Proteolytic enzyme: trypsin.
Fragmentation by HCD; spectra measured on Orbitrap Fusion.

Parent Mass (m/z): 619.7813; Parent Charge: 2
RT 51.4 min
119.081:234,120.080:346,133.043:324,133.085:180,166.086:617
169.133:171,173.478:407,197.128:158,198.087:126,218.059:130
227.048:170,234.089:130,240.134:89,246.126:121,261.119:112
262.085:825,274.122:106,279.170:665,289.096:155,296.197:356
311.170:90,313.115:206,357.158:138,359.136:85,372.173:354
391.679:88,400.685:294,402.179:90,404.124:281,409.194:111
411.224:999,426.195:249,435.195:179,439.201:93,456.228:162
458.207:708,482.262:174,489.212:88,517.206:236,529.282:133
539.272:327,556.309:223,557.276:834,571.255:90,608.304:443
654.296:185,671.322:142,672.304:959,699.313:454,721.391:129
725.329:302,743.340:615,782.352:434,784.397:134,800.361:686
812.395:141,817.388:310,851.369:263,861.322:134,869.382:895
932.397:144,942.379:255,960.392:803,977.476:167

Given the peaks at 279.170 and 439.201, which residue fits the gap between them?
With a residue mass of 160.031, cysteine (C) with carbamidomethylation matches the gap of 160.031.

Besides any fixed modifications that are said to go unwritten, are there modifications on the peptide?
Yes. The peptide carries the following: carbamidomethylation on C2 and carbamidomethylation on C9.

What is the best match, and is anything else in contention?
TC(cam)PVVDAGC(cam)LF
Posterior probability: 99%
Alternative assignments: none

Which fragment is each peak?
166.086	y1
279.170	y2
439.201	y3
977.476	y9
262.085	b2
359.136	b3
458.207	b4
557.276	b5
672.304	b6
743.340	b7
800.361	b8
960.392	b9
654.296	b6-H2O
725.329	b7-H2O
782.352	b8-H2O
942.379	b9-H2O
234.089	a2
529.282	a5
932.397	a9
169.133	internal-PV-CO
197.128	internal-PV
218.059	internal-GC(cam)
246.126	internal-C(cam)L-CO
274.122	internal-C(cam)L
289.096	internal-AGC(cam)
296.197	internal-PVV
357.158	internal-C(cam)PV
402.179	internal-AGC(cam)L
404.124	internal-DAGC(cam)
411.224	internal-PVVD
456.228	internal-C(cam)PVV
482.262	internal-PVVDA
120.080	imm F
133.043	imm C(cam)